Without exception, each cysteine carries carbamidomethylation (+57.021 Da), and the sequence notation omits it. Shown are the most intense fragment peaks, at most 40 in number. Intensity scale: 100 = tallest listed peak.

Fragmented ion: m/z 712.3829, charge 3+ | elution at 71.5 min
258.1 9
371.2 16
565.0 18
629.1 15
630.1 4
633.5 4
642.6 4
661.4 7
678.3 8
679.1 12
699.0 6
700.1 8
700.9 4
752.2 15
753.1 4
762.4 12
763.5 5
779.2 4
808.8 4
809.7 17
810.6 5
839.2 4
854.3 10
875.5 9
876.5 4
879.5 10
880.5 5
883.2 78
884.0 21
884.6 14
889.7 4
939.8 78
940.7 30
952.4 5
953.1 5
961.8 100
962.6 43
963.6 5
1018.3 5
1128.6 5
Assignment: SK[Acetyl]IFDFVKPGVITGDDVQK [0.95]
Elemental formula: C98H155N23O30
Backbone bonds with an ion: 9 of 18
Neutral mass: 2134.127 Da
Order taken from the database: S1-K2, F6-V7, P9-V11, G14-K19
Peaks accounted for:
258.1 9 b2
371.2 16 b3
565.0 18 y11 2+
629.1 15 y12 2+
630.1 4 ?
633.5 4 b5
642.6 4 ?
661.4 7 y6
678.3 8 y13 2+ or b12-H2O 2+
679.1 12 ?
699.0 6 ?
700.1 8 ?
700.9 4 ?
752.2 15 y14 2+
753.1 4 ?
762.4 12 y7
763.5 5 ?
779.2 4 ?
808.8 4 ?
809.7 17 y15 2+
810.6 5 ?
839.2 4 ?
854.3 10 ?
875.5 9 y8
876.5 4 y8 isotope
879.5 10 b7
880.5 5 b7 isotope
883.2 78 y16 2+
884.0 21 ?
884.6 14 ?
889.7 4 ?
939.8 78 y17 2+
940.7 30 ?
952.4 5 ?
953.1 5 ?
961.8 100 ?
962.6 43 ?
963.6 5 ?
1018.3 5 ?
1128.6 5 y11

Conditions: Protein digestion was performed with trypsin. Fragmentation was carried out by CID, with LTQ Orbitrap Elite as the instrument. Fragment m/z values are accurate only to about 0.5.